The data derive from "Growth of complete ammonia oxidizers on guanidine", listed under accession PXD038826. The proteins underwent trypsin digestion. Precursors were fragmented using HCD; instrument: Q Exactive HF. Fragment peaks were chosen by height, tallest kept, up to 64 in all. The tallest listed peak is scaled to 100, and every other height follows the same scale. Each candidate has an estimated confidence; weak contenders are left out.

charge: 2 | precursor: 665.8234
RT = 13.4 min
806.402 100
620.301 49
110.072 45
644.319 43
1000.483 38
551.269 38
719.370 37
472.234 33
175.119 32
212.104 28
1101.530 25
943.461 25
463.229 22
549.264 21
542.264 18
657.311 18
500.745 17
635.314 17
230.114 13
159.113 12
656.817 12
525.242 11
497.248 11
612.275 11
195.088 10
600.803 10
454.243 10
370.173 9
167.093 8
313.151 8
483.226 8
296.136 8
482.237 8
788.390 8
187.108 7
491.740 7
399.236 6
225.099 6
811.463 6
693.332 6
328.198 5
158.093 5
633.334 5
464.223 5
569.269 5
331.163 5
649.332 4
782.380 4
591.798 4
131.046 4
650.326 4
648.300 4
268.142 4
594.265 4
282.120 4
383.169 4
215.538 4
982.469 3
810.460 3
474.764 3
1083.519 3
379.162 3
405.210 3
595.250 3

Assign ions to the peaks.
- y1, 175.12
- y3, 405.21
- y5, 549.26
- y6, 620.30
- y7, 719.37
- y8, 806.40
- y9, 943.46
- y9^2, 472.23
- y10, 1000.48
- y10^2, 500.75
- y11, 1101.53
- y11^2, 551.27
- y12^2, 600.80
- b1, 131.05
- b2, 230.11
- b3, 331.16
- b5, 525.24
- b6, 612.28
- b8, 782.38
- y1-NH3, 158.09
- y8-H2O, 788.39
- y9-H2O^2, 463.23
- y10-H2O, 982.47
- y10-H2O^2, 491.74
- y11-H2O, 1083.52
- y11-H2O^2, 542.26
- y12-H2O^2, 591.80
- b2-H2O, 212.10
- b3-H2O, 313.15
- b4-H2O, 370.17
- b6-H2O, 594.27
- b7-H2O, 693.33
- a5, 497.25
- prec-H2O^2, 656.82
- prec-NH3^2, 657.31
- int(SV-CO), 159.11
- int(GH-CO), 167.09
- int(SV), 187.11
- int(GH), 195.09
- int(HS), 225.10
- int(GHS), 282.12
- int(TGH), 296.14
- int(TGHS), 383.17
- imm. H, 110.07

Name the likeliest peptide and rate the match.
(+43.01)-SVTGHSVAGSTER
Probability correct: 85%
Alternative assignments: none in contention

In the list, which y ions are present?
y1, y3, y5, y6, y7, y8, y9, y10, y11 and y12.